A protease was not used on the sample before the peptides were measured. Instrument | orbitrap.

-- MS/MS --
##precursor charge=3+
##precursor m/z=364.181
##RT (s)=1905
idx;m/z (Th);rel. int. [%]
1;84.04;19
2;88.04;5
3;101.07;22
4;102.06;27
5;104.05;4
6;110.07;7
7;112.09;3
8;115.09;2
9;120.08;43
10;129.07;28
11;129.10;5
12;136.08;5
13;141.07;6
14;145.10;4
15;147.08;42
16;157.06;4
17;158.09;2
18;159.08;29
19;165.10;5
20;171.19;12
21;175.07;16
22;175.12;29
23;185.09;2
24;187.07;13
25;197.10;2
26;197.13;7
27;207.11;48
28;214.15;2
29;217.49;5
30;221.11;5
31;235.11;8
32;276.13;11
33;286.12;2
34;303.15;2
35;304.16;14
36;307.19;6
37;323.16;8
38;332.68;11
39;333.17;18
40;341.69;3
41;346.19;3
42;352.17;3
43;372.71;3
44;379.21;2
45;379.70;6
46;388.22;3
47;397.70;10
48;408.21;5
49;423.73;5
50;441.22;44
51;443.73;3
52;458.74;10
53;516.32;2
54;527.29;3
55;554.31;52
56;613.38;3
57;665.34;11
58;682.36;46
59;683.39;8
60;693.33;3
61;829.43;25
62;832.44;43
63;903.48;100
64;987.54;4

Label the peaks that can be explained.
84.04	immonium E-H2O
101.07	immonium Q
102.06	immonium E
110.07	immonium H
112.09	immonium R-NH3
120.08	immonium F
147.08	a2
157.06	b2-H2O
158.09	y1-NH3
175.07	b2
175.12	y1
207.11	SF-CO internal
221.11	y3(2+)
235.11	SF internal
276.13	FQ internal
304.16	y2
332.68	y5-H2O(2+)
333.17	y5-NH3(2+)
341.69	y5(2+)
379.21	QIH internal
441.22	y3
458.74	y7(2+)
554.31	y4
665.34	y5-NH3
682.36	y5
829.43	y6

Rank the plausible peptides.
SSSFQIHER
Probability: 99%
Competing matches: n/a